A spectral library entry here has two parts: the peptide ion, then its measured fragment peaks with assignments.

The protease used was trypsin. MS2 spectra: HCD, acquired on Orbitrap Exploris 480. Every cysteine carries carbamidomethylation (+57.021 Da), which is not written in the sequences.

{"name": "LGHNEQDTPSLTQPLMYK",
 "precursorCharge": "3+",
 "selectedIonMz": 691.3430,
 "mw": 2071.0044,
 "mz_array": [129.101, 130.085, 147.112, 157.096, 167.080, 171.075, 185.091, 211.142, 217.078, 230.111, 298.174, 308.171, 310.173, 325.186, 342.183, 363.144, 381.208, 389.159, 397.672, 399.222, 423.208, 425.691, 439.185, 439.686, 441.215, 448.196, 477.252, 505.240, 522.724, 523.256, 527.279, 531.237, 540.241, 551.252, 553.265, 554.294, 571.293, 572.296, 580.308, 589.311, 638.295, 651.346, 679.313, 680.303, 702.321, 761.395, 762.386, 779.394, 794.336, 851.372, 860.361, 867.385, 868.447, 877.370, 880.450, 895.381, 993.537, 1061.455, 1062.490, 1079.463, 1080.565, 1160.611, 1177.617, 1906.435],
 "intensity_array": [0.15, 0.09, 0.13, 0.10, 0.12, 0.06, 0.15, 0.15, 0.06, 0.09, 0.07, 0.08, 0.26, 0.05, 0.13, 0.05, 0.13, 0.05, 0.18, 0.06, 0.05, 0.09, 0.05, 0.11, 0.12, 0.19, 0.05, 0.06, 0.07, 0.05, 0.08, 0.12, 0.09, 0.14, 0.05, 0.05, 0.05, 0.06, 0.11, 0.32, 0.09, 1.00, 0.17, 0.06, 0.05, 0.12, 0.17, 0.11, 0.31, 0.08, 0.06, 0.09, 0.06, 0.25, 0.56, 0.41, 0.22, 0.12, 0.07, 0.09, 0.27, 0.06, 0.34, 0.05],
 "ann": ["y1-H2O", "y1-NH3", "y1", "int PS-CO", "int PS-H2O", "", "int PS", "int PL", "int DT", "int TQ", "int PSL", "b3", "y2", "", "int PLM", "", "", "b7-NH3²⁺", "b7²⁺", "int TPSL", "", "", "b8-H2O²⁺", "b8-NH3²⁺", "y3", "b8²⁺", "", "int PLMY", "", "a5", "int PSLTQ", "b10-H2O²⁺", "b10²⁺", "b5", "", "y4", "", "", "y10-H2O²⁺", "y10²⁺", "b12-H2O²⁺", "y5", "b6", "", "b13-H2O²⁺", "", "y6-NH3", "", "b7", "", "", "a8", "", "b8-H2O", "y7", "b8", "y8", "b10-H2O", "", "b10", "y9", "", "y10", ""]}
Conf.: high, 99%

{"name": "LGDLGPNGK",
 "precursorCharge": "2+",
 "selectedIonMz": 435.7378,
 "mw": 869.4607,
 "mz_array": [120.080, 129.101, 130.086, 136.075, 143.117, 147.112, 158.092, 166.060, 171.112, 175.118, 197.104, 197.127, 201.122, 204.134, 215.138, 217.135, 225.096, 243.133, 246.179, 251.149, 272.124, 286.138, 287.135, 299.138, 336.182, 343.161, 350.182, 362.694, 371.229, 378.690, 398.200, 406.210, 415.228, 417.216, 429.235, 429.560, 455.225, 465.733, 472.248, 473.260, 474.739, 487.248, 522.278, 530.303, 531.286, 544.318, 545.313, 585.331, 587.321, 600.331, 627.342, 637.342, 645.337, 657.350, 698.413, 700.358, 707.373, 724.382, 726.405, 739.365, 740.367, 756.386, 757.378, 811.415],
 "intensity_array": [0.11, 0.18, 0.11, 0.45, 0.22, 0.11, 0.05, 0.06, 0.31, 0.18, 0.05, 0.16, 0.16, 0.10, 0.40, 0.05, 0.16, 0.06, 0.08, 0.10, 0.05, 0.49, 0.06, 0.11, 0.25, 0.05, 0.12, 0.09, 0.08, 0.14, 0.08, 0.12, 0.29, 0.43, 0.19, 0.13, 0.08, 0.12, 0.65, 0.12, 0.22, 0.06, 0.05, 0.10, 0.11, 0.24, 0.05, 0.32, 0.30, 0.15, 0.29, 0.05, 0.05, 0.11, 0.06, 0.37, 0.06, 0.19, 0.09, 0.06, 0.07, 0.05, 1.00, 0.19],
 "ann": ["", "y1-H2O", "y1-NH3", "", "a2", "y1", "", "", "b2", "", "", "", "", "y2", "", "", "", "", "", "", "", "b3", "", "", "", "int GDLG", "", "", "", "", "y4-NH3", "", "y4", "", "", "", "y5-NH3", "", "y5", "", "", "", "", "", "", "", "", "y6", "", "", "", "", "", "", "", "y7", "", "", "", "y8-H2O", "", "", "y8", ""]}
Conf.: high, 99%

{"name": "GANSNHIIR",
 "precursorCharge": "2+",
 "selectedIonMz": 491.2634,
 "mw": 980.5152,
 "mz_array": [129.065, 129.102, 157.060, 158.091, 169.096, 174.086, 175.117, 186.086, 198.086, 202.080, 243.106, 269.674, 285.118, 288.200, 309.670, 312.130, 326.695, 330.139, 361.206, 361.699, 366.198, 370.211, 375.202, 382.134, 391.218, 401.283, 409.715, 410.206, 411.269, 418.227, 418.720, 427.231, 432.714, 454.237, 459.723, 462.749, 464.738, 465.231, 468.234, 471.265, 473.743, 474.238, 482.259, 482.748, 538.341, 553.242, 564.213, 581.234, 613.337, 618.326, 635.359, 652.383, 677.303, 694.319, 721.407, 722.396, 739.414, 766.341, 781.424, 807.404, 819.413, 836.434, 853.455, 864.430],
 "intensity_array": [0.54, 0.06, 0.08, 0.10, 0.07, 0.09, 0.85, 0.07, 0.07, 0.13, 0.19, 0.20, 0.09, 0.64, 0.09, 0.07, 0.14, 0.08, 0.10, 0.10, 0.06, 0.40, 0.13, 0.08, 0.16, 0.65, 0.09, 0.25, 0.06, 0.15, 0.53, 1.00, 0.10, 0.17, 0.12, 0.37, 0.07, 0.11, 0.58, 0.09, 0.30, 0.22, 0.18, 0.99, 0.88, 0.11, 0.09, 0.17, 0.09, 0.11, 0.07, 0.61, 0.07, 0.21, 0.06, 0.12, 0.96, 0.09, 0.08, 0.11, 0.06, 0.23, 0.80, 0.08],
 "ann": ["b2", "", "", "y1-NH3", "", "int NS-CO", "y1", "int AN", "", "int NS", "b3", "y4²⁺", "", "y2", "", "b4-H2O", "y5²⁺", "b4", "y6-H2O²⁺", "y6-NH3²⁺", "", "y6²⁺", "", "", "", "y3", "", "", "", "y7-H2O²⁺", "y7-NH3²⁺", "y7²⁺", "", "y8-NH3²⁺", "", "y8²⁺", "", "", "", "", "", "", "prec-H2O²⁺", "prec-NH3²⁺", "y4", "a6", "b6-NH3", "b6", "", "", "y5-NH3", "y5", "", "b7", "y6-H2O", "", "y6", "", "", "b8", "", "y7-NH3", "y7", ""]}
Conf.: high, 99%

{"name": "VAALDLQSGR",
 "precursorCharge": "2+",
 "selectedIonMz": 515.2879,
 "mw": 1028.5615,
 "mz_array": [120.080, 128.106, 129.102, 136.075, 143.081, 143.117, 147.112, 157.096, 157.132, 171.093, 171.112, 173.090, 173.128, 175.118, 176.464, 183.112, 185.126, 197.127, 201.121, 229.118, 232.139, 242.148, 243.437, 256.163, 272.121, 300.155, 310.173, 319.171, 327.236, 352.503, 371.192, 391.188, 447.226, 470.258, 506.259, 533.249, 560.310, 582.328, 646.331, 658.316, 675.337, 700.359, 757.355, 784.441, 788.420, 829.408, 846.450, 859.457, 867.465, 874.429, 930.487],
 "intensity_array": [0.07, 0.04, 0.06, 0.03, 0.05, 0.56, 0.05, 0.04, 0.26, 0.06, 0.96, 0.03, 0.11, 0.07, 0.02, 0.03, 0.11, 0.06, 0.12, 0.06, 0.04, 0.57, 0.03, 0.04, 0.05, 0.08, 0.04, 0.14, 0.05, 0.02, 0.03, 0.03, 0.21, 0.05, 0.03, 0.06, 0.51, 0.03, 0.07, 0.04, 1.00, 0.05, 0.03, 0.03, 0.49, 0.07, 0.05, 0.99, 0.04, 0.03, 0.42],
 "ann": ["", "", "", "", "int AA", "a2", "", "", "int AL-CO", "", "b2", "", "", "y1", "", "", "int AL", "", "int LD-CO", "int LD", "y2", "b3", "", "int AAL", "", "int ALD", "", "y3", "", "", "int AALD", "", "y4", "b5", "", "", "y5", "", "", "y6-NH3", "y6", "", "", "", "y7", "", "", "y8", "", "", "y9"]}
Conf.: high, 99%

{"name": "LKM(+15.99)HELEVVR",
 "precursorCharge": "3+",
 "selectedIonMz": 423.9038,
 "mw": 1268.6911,
 "mz_array": [120.080, 129.101, 136.074, 145.096, 147.112, 157.096, 173.128, 175.117, 185.163, 186.087, 197.127, 202.080, 213.158, 215.137, 221.102, 231.111, 240.134, 246.154, 257.158, 260.193, 274.184, 285.152, 286.156, 287.155, 314.166, 328.160, 336.204, 347.199, 351.198, 370.706, 373.253, 384.703, 402.567, 414.217, 414.725, 431.234, 441.243, 446.275, 447.271, 473.753, 474.258, 482.760, 484.284, 497.250, 502.292, 514.759, 531.264, 546.805, 559.351, 560.355, 561.363, 573.294, 578.804, 615.377, 632.335, 633.308, 646.356, 655.320, 689.414, 729.409, 732.374, 744.419, 746.433, 881.476],
 "intensity_array": [0.20, 1.00, 0.35, 0.07, 0.14, 0.10, 0.07, 0.38, 0.18, 0.08, 0.16, 0.22, 0.11, 0.10, 0.11, 0.19, 0.11, 0.10, 0.08, 0.11, 0.13, 0.13, 0.13, 0.08, 0.09, 0.12, 0.13, 0.14, 0.07, 0.10, 0.25, 0.10, 0.15, 0.14, 0.11, 0.07, 0.20, 0.12, 0.27, 0.07, 0.14, 0.24, 0.07, 0.08, 0.52, 0.27, 0.31, 0.37, 0.09, 0.22, 0.30, 0.37, 0.23, 0.38, 0.11, 0.34, 0.07, 0.09, 0.09, 0.10, 0.07, 0.24, 0.53, 0.15],
 "ann": ["", "", "", "", "", "", "", "y1", "", "", "", "", "", "", "", "", "", "", "y2-NH3", "", "y2", "", "", "", "", "b5²⁺", "", "", "", "", "y3", "b6²⁺", "prec-CH4SO³⁺", "", "", "", "y7²⁺", "", "", "", "", "y8-CH4SO²⁺", "y4-H2O", "", "y4", "y8²⁺", "", "y9-CH4SO²⁺", "", "", "", "", "y9²⁺", "y5", "", "", "", "b5", "", "", "", "y6", "", "y7"]}
Conf.: high, 99%